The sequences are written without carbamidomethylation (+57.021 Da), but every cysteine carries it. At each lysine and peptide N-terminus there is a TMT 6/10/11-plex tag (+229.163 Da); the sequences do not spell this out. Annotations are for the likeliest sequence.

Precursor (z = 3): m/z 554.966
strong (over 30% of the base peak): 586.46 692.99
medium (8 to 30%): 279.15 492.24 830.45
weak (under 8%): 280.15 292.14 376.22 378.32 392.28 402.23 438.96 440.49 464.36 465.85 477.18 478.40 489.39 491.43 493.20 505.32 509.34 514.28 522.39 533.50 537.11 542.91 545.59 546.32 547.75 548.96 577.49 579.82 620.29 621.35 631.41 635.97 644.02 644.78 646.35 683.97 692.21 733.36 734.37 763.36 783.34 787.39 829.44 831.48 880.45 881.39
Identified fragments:
376.22,y1
392.28,b5^2+
465.85,b6^2+
492.24,b2
493.20,b2 isotope
505.32,y2
509.34,y6^2+
522.39,b7^2+
579.82,b8^2+
586.46,y8^2+
620.29,y3
621.35,y3 isotope
733.36,y4
734.37,y4 isotope
880.45,y5
881.39,y5 isotope
Ranked matches:
* FDPGHFLDEK (0.99)
Mods: only the fixed ones
Elemental formula: C72[13C]8H117N15[15N]2O21
Theoretical neutral mass: 1661.8819 Da
Share of listed intensity explained: 39%
Cleavages seen: 7 of 9
Measured neutral mass: 1661.876 Da

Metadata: The analysed material came from Rattus norvegicus. Conditions of this sample: strain: Han Wistar (RjHan:WI); time: 12 weeks on diet; diet: CDAA and CSAA animals mixed in one TMT plex. Protease: trypsin. Instrument and fragmentation method: Orbitrap Fusion Lumos, CID. Fragment masses are of low resolution, good to about 0.5 m/z.